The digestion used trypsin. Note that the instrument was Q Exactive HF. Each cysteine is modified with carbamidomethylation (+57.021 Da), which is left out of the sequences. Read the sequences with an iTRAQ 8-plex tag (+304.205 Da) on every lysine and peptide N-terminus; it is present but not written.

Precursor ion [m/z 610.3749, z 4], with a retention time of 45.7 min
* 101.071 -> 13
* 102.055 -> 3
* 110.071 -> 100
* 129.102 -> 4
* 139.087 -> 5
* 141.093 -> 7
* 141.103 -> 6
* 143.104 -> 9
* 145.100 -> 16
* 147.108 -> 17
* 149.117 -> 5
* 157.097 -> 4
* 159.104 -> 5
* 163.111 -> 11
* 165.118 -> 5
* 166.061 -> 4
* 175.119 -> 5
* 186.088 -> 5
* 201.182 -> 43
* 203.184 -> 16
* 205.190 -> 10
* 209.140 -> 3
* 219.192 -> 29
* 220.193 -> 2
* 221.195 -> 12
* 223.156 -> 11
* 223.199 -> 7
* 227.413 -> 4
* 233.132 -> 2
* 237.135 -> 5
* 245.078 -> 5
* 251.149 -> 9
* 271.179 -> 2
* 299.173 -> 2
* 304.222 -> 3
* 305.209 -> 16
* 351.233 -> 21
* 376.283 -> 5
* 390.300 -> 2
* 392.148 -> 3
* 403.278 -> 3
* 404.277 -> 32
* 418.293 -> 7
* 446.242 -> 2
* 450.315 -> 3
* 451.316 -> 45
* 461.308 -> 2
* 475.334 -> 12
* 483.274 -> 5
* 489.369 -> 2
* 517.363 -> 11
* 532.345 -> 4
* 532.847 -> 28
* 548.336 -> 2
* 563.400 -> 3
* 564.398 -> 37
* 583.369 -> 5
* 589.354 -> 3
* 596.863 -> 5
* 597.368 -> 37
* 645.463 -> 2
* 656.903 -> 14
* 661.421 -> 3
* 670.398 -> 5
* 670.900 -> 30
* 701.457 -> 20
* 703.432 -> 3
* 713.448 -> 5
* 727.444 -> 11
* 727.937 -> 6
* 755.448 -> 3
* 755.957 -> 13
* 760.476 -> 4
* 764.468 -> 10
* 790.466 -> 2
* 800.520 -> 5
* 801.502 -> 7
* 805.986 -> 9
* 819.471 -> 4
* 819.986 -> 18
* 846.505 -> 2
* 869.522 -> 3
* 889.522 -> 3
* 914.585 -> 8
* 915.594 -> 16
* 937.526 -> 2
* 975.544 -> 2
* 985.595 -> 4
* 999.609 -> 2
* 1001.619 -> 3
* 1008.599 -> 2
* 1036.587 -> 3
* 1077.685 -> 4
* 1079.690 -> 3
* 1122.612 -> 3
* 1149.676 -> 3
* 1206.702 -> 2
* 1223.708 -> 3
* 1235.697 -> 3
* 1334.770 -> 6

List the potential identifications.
{"VLKDEFLGQVHLK": "almost certain, 99%"}

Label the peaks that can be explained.
101.07: imm. Q; 102.06: imm. E; 110.07: imm. H; 186.09: internal-GQ; 209.14: internal-VH-CO; 223.16: internal-HL-CO; 237.14: internal-VH; 245.08: internal-DE; 251.15: internal-HL; 305.21: tag ion; 351.23: y3++; 376.28: a1; 404.28: b1; 451.32: y1; 475.33: b3++; 489.37: a2; 517.36: b2; 532.85: b4++; 564.40: y2; 597.37: b5++; 670.90: b6++; 701.46: y3; 727.44: b7++; 755.96: b8++; 800.52: y4; 819.99: b9++; 869.52: b10++; 985.60: y6

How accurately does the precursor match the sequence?
The expected m/z is 610.3779, making the error -4.9 ppm.